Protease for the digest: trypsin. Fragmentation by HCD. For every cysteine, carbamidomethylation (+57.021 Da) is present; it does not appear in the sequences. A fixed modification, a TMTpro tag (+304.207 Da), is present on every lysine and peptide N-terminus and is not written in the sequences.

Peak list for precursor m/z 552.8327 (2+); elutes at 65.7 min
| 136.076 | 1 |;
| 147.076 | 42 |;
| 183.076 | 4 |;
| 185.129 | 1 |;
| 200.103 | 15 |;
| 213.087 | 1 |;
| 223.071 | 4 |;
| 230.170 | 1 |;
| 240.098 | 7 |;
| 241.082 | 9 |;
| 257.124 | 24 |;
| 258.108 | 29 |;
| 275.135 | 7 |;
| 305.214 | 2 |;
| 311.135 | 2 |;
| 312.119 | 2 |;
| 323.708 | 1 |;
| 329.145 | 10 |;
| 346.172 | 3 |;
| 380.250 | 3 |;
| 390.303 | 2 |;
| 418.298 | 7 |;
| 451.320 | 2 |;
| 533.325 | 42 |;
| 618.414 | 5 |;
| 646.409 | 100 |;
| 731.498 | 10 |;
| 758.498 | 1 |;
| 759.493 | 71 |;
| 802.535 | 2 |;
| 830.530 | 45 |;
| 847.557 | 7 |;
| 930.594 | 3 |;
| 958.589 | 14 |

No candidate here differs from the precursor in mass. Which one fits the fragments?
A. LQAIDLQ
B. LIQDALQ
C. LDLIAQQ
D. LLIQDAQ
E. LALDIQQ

C = LDLIAQQ.

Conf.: 99%
Fragment annotation:
* 646.409 = b3
* 759.493 = b4
* 830.530 = b5
* 147.076 = y1
* 533.325 = b2
* 258.108 = y2-NH3
* 257.124 = y2-H2O
* 200.103 = int(AQ)
* 958.589 = b6
* 731.498 = a4
* 329.145 = y3-NH3
* 418.298 = b1
* 275.135 = y2
* 618.414 = a3
* 346.172 = y3
* 930.594 = a6
* 305.214 = cleaved tag
* 802.535 = a5
* 390.303 = a1
* 185.129 = int(IA)